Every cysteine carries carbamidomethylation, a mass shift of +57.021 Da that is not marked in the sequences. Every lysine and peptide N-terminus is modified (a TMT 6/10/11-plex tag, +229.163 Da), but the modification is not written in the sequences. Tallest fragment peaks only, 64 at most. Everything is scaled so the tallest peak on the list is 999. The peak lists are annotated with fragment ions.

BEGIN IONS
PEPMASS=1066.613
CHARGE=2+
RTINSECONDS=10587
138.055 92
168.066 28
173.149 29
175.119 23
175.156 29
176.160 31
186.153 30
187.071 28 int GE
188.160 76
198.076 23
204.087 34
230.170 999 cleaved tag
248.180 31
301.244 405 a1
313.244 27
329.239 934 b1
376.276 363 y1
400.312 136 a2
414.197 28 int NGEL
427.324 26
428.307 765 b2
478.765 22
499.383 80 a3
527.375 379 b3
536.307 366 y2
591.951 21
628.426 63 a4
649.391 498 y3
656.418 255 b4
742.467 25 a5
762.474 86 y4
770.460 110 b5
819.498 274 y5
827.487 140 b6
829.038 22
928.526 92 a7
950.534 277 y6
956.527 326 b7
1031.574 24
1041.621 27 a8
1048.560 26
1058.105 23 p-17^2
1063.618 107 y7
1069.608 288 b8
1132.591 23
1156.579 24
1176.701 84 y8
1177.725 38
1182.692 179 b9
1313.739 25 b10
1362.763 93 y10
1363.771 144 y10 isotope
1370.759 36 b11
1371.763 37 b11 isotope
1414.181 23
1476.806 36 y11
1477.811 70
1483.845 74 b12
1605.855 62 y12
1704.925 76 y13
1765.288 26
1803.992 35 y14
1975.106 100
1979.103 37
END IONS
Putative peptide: VVVENGELIMGILCK
Posterior probability: 99%
Molecular formula: C89[13C]8H168N20[15N]2O26S2
Calculated monoisotopic mass: 2131.2151 Da
Bond coverage: 14 of 14
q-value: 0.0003
Protein: DNA-directed RNA polymerase II subunit RPB1 (POLR2A, P24928)
Location: 628-642
Organism: Homo sapiens
Neutral mass: 2131.211 Da
Residues whose order the peaks leave open: none

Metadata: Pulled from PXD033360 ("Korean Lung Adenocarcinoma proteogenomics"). Material from Homo sapiens was analysed. The sample: material: lung tissue; clinical group: never-smoker lung adenocarcinoma without EGFR or ALK alteration; extract: tryptic peptides, high-pH reversed-phase fraction, global proteome; fraction: 18. Proteins were cut into peptides with trypsin. Precursors were fragmented using HCD; instrument: Q Exactive.